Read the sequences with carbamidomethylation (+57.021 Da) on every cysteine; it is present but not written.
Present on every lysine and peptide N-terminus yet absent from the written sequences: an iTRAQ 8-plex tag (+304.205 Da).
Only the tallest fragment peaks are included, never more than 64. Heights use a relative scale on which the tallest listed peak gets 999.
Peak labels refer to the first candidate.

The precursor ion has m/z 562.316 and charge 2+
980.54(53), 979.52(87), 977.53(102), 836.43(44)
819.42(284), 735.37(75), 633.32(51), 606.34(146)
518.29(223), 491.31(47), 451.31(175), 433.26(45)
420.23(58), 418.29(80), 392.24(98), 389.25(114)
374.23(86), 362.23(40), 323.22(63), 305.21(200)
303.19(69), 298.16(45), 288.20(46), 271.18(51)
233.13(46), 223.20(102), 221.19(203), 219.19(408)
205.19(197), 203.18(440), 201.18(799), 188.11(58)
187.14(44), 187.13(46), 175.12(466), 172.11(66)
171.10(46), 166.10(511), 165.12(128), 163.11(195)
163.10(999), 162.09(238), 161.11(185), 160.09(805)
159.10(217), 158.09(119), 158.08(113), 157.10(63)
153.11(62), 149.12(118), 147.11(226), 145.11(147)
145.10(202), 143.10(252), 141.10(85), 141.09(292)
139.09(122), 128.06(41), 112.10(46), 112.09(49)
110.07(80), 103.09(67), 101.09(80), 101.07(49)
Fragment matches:
* 175.12 = y_1
* 288.20 = y_2
* 389.25 = y_3
* 518.29 = y_4
* 633.32 = y_5
* 392.24 = b_1
* 491.31 = b_2
* 606.34 = b_3
* 735.37 = b_4
* 836.43 = b_5
* 158.09 = y_1-NH3
* 271.18 = y_2-NH3
* 112.09 = imm R-NH3
* 305.21 = tag ion
Suggested sequence: SVDETLR 90%
Mods: only the fixed ones
Theoretical neutral mass: 1122.6188 Da
Backbone bonds with an ion: 6 of 6
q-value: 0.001
From protein: thioredoxin-dependent peroxiredoxin (MAE_35830, B0JNH5)
Protein's organism: Microcystis aeruginosa
Order not shown by the fragments: none

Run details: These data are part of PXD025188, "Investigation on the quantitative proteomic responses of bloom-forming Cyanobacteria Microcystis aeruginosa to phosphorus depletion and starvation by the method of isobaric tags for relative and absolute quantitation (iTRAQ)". Sampled organism(s): Microcystis aeruginosa. Experimental condition: strain: FACHB-905; material: cells; medium: BG-11 with varied phosphorus; time: 7 days; mixed conditions: phosphorus 5.4 mg/L (2 replicates), 0.054 mg/L (3 replicates), 0 mg/L (3 replicates); fraction: SCX fraction 10. Proteolysis was carried out with trypsin. Instrument: Q Exactive HF (fragmentation by HCD).